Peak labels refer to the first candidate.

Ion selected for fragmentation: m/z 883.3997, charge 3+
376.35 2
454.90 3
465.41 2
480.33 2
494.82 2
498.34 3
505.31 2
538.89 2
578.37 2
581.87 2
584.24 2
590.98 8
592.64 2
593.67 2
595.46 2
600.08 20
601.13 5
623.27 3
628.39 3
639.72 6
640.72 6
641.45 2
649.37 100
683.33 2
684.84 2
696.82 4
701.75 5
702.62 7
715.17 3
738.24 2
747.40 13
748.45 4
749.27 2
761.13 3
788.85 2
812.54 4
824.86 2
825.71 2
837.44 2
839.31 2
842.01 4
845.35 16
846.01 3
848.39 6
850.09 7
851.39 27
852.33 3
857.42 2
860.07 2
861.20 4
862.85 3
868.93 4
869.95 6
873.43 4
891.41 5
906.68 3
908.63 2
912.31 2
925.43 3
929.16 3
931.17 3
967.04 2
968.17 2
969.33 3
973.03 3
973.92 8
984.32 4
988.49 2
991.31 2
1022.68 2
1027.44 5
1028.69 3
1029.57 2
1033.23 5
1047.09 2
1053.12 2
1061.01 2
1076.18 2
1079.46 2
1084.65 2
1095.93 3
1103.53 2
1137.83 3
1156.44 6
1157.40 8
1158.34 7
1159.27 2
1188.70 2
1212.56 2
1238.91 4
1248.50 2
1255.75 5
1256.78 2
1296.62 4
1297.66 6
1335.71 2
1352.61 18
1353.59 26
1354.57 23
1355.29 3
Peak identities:
  851.39 y5-NH3
  600.08 y9-H3PO4++ or y8++
  1352.61 b10
  973.92 b16-H3PO4++
  1297.66 y10-H3PO4
  1156.44 b8
  1027.44 b7
  1296.62 y9
  868.93 y13++
  852.33 y5-NH3 iso1
  505.31 y2
  376.35 y1
Likeliest peptide: [TMT6plex]-ASLS[Phospho]PM[Oxidation]DEPVPDSES[Phospho]PVEK[TMT6plex], probability 65%; else [TMT6plex]-ASLS[Phospho]PM[Oxidation]DEPVPDS[Phospho]ESPVEK[TMT6plex], probability 15%; else [TMT6plex]-AS[Phospho]LSPM[Oxidation]DEPVPDSES[Phospho]PVEK[TMT6plex], probability 10%
Same sequence; the site is what is uncertain.
Taxon: Mus musculus | Precursor neutral mass: 2647.177 Da

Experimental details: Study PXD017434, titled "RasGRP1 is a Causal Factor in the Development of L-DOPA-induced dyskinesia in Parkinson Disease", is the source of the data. Sample: Mus musculus. Sample details: material: striatum; treatment: L-DOPA; extract: phosphopeptide enrichment (Fe-NTA). Proteolysis: trypsin. Fragmentation by CID; spectra measured on Orbitrap Fusion. Low-resolution MS/MS; allow 0.5 m/z on fragment masses.